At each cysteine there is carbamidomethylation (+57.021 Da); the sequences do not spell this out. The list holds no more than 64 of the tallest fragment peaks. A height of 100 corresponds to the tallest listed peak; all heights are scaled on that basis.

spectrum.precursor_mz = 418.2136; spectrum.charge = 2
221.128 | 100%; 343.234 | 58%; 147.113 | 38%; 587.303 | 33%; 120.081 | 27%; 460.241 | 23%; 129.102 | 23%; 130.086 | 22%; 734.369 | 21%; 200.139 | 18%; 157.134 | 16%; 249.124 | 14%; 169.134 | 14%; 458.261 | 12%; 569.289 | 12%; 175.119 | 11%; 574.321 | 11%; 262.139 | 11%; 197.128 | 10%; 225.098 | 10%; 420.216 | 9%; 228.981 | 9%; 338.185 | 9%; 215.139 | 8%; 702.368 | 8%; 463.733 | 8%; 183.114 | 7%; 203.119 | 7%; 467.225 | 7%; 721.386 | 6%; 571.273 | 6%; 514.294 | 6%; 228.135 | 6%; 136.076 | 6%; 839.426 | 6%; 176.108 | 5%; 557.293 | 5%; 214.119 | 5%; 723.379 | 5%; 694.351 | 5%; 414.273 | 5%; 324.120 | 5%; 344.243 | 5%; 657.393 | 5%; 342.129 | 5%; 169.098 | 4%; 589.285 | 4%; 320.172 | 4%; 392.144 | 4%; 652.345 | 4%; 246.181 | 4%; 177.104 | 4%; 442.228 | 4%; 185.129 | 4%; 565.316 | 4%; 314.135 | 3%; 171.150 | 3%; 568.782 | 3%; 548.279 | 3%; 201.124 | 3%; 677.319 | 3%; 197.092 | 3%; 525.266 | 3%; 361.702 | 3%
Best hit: TFEDPVK
Certainty: confident, 99%
PTMs: none
Elemental formula: C38H58N8O13
Precursor error: +0.4 ppm
Share of listed intensity explained: 57%
Cleavages seen: 6 of 6
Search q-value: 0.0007
Precursor neutral mass: 834.413 Da
Residues whose order the peaks leave open: none
Fragment matches:
  120.081 imm. F
  129.102 y1-H2O
  130.086 y1-NH3
  147.113 y1
  169.134 internal-PV-CO
  197.128 internal-PV
  221.128 a2
  246.181 y2
  249.124 b2
  324.120 internal-EDP-H2O
  342.129 internal-EDP
  343.234 y3
  392.144 internal-FED
  458.261 y4
  569.289 y5-H2O
  587.303 y5
  734.369 y6
Probable second peptide in the scan: VNISHLEPTDK, charge 3, m/z 418.22; its peaks: b2 214.119, y2 262.139, y4 460.241, y5 589.285, y6 702.368, y7 839.426

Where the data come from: Sample details: organism: Metallosphaera javensis; material: whole cells; treatment: none (host monoculture). Proteolytic enzyme: trypsin. Instrument = Orbitrap Exploris 480; fragmentation = HCD.